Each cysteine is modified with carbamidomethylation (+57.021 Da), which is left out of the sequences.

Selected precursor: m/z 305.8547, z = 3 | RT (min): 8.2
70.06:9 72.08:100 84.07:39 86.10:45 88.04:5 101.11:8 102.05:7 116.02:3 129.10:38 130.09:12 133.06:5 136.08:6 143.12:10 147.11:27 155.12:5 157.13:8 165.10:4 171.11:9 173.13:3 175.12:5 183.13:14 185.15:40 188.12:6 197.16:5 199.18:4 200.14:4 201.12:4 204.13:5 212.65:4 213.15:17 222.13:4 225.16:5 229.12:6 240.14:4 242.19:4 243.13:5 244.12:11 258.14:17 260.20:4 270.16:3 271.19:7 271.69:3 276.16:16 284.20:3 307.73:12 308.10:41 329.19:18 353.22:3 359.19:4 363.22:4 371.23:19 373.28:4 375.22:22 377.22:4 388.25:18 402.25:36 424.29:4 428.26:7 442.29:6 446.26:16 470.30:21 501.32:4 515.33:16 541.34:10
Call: KIEVAVEK
Confidence: 99%
Modified residues: none
Chemical formula: C41H74N10O13
Calculated monoisotopic mass: 914.5437 Da
Precursor error: -1.5 ppm
Intensity explained: 45%
Cleavages seen: 6 of 7
Source protein: Small ribosomal subunit protein uS19 (rpsS, A0ABR6VDE4)
Position in protein: 18-25
Taxon: Pseudomonas taiwanensis
Neutral mass: 914.542 Da
What each peak is:
- 72.08: Imm-V
- 86.10: Imm-L/I
- 129.10: y1-18
- 147.11: y1
- 375.22: y3
- 470.30: b4
- 371.23: b3
- 258.14: y2-18
- 446.26: y4
- 276.16: y2
- 541.34: b5
- 101.11: a1
- 102.05: Imm-E
- 188.12: y3(2+)
- 225.16: b2-17
- 242.19: b2
- 353.22: b3-18

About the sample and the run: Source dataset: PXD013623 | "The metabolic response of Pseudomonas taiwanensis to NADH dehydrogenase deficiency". The biological source of the sample is Pseudomonas taiwanensis. Sample details: strain: VLB120; material: cells. Enzymatic digestion was performed using trypsin. MS used: 6550 iFunnel Q-TOF LC/MS.